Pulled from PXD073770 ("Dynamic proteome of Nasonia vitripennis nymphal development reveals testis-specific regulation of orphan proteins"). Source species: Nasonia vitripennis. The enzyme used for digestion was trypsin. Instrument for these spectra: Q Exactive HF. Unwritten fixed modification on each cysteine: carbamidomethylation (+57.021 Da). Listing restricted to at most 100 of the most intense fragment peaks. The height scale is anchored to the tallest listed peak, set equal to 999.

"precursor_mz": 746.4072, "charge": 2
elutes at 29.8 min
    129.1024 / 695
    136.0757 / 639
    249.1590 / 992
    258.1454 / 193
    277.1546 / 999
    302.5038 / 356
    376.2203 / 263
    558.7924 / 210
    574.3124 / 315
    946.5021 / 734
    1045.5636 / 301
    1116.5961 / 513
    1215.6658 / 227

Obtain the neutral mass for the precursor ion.
Mass (neutral) 1490.800 Da, computed as (m/z − 1.00728) × 2.

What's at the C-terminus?
Lysine, written K.

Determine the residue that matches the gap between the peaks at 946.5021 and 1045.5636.
Gap: 99.0615 | Match: valine (V) | Residue mass: 99.0684

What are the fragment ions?
574.3124  y5
946.5021  y8
1045.5636  y9
1215.6658  y11
277.1546  b2
376.2203  b3
1116.5961  b10
558.7924  b10(2+)
129.1024  y1-H2O
258.1454  y2-NH3
249.1590  a2
136.0757  Y immonium

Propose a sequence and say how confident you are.
YIVAVDKEPTTQK
Confidence: 99%
Next best: nothing close

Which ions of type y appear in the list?
y5, y8, y9 and y11.